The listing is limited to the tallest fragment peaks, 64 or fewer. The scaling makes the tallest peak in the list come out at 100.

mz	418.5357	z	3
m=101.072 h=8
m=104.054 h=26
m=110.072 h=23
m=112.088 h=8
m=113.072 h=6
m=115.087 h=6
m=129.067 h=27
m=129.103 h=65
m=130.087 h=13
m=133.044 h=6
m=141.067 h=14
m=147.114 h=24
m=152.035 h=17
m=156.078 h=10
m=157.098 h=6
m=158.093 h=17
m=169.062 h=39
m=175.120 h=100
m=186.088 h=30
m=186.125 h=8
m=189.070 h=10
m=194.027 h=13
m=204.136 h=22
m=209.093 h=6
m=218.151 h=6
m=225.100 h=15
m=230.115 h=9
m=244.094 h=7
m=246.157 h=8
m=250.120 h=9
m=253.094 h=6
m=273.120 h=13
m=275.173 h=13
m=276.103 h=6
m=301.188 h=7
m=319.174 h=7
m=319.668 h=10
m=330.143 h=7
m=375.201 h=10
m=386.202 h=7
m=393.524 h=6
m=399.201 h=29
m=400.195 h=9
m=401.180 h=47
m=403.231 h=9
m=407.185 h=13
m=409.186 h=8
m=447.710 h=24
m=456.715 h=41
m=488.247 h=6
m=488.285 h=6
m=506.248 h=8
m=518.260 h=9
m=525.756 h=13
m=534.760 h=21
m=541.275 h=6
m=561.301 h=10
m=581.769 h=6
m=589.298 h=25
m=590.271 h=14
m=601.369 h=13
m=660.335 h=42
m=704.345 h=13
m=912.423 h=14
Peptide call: GQGVN[+0.9840]HAADQAGK (confidence 0.99)
Calculated monoisotopic mass: 1252.5796 Da
Error: +4.5 ppm
Protein match: Suprabasin (SBSN, Q6UWP8)
Position in protein: 495-507
Species: Homo sapiens
Precursor neutral mass: 1252.585 Da
Residues the ladder does not order: G1-Q2
Ion assignments: 147.114 is y1 | 204.136 is y2 | 275.173 is y3 | 403.231 is y4 | 518.260 is y5 | 589.298 is y6 | 660.335 is y7 | 399.201 is y8(2+) | 912.423 is y9 | 456.715 is y9(2+) | 506.248 is y10(2+) | 534.760 is y11(2+) | 186.088 is b2 | 129.103 is y1-H2O | 130.087 is y1-NH3 | 186.125 is y2-H2O | 386.202 is y4-NH3 | 447.710 is y9-H2O(2+) | 525.756 is y11-H2O(2+) | 590.271 is y12-NH3(2+) | 169.062 is b2-NH3 | 225.100 is b3-H2O | 158.093 is a2 | 129.067 is internal AG | 157.098 is internal GV | 244.094 is internal DQ | 253.094 is internal N[+0.9840]H | 409.186 is internal GVN[+0.9840]H | 101.072 is immonium Q | 110.072 is immonium H

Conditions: Sampled organism(s): Homo sapiens. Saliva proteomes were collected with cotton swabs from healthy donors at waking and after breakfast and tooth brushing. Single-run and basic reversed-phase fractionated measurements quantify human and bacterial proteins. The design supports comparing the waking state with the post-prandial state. Conditions of this sample: material: saliva; clinical group: healthy. MS/MS fragmentation: HCD.